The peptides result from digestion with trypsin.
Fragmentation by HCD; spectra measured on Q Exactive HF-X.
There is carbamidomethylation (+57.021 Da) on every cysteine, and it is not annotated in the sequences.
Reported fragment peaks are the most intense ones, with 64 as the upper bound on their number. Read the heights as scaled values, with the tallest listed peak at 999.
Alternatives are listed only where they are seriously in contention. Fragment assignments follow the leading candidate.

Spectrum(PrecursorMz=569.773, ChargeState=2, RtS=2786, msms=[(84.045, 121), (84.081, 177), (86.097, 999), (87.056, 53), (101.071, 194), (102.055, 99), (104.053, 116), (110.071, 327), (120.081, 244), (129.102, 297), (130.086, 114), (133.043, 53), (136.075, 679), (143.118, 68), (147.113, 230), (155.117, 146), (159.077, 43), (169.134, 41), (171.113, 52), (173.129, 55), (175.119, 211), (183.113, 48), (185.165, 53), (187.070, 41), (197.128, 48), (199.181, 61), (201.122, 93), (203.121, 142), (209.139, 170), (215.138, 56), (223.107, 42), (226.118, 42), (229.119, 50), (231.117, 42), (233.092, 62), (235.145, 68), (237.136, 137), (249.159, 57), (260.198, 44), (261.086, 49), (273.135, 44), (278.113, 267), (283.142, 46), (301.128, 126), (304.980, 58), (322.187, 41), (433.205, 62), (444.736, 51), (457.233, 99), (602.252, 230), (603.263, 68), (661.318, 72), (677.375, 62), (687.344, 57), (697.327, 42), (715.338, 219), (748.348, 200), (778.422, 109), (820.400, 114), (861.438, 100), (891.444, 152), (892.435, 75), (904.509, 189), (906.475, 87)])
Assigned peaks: 175.119 is y1 +R, 433.205 is y3 +EE, 661.318 is y5 +ID, 748.348 is y6 +S, 861.438 is y7 +I, 278.113 is b2 +YN, 261.086 is b2-NH3, 84.045 is imm. E-H2O, 86.097 is imm. L/I, 87.056 is imm. N, 102.055 is imm. E, 136.075 is imm. Y
Sequences that fit:
* YNISIDEER (99%)
Modified residues: none; Chemical formula: C48H75N13O19; Calculated monoisotopic mass: 1137.5302 Da; Intensity explained: 36%; Cleavages seen: 5 of 8; Measured neutral mass: 1137.531 Da; Order taken from the database: Y1-N2, I5-D6